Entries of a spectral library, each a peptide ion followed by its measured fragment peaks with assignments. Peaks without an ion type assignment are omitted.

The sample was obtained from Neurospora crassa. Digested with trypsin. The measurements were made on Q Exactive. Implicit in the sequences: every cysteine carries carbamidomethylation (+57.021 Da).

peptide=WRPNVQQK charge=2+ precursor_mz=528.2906
101.072 41 imm. Q
112.087 7 imm. R-NH3
129.103 95 y1-H2O+
130.087 39 y1-NH3+
147.113 41 y1+
159.092 100 imm. W
257.162 16 y2-H2O+
258.145 42 y2-NH3+
311.173 12 internal PNV
326.162 52 b2-NH3+
327.180 23 b5++
343.189 43 b2+
386.204 11 y3-NH3+
519.779 7 parent-NH3++
554.284 51 b4+
625.359 53 a5+
653.359 37 b5+
713.400 19 y6+
753.415 34 a6+
781.413 56 b6+
881.481 23 a7+
909.466 17 b7+
Assignment confidence: secure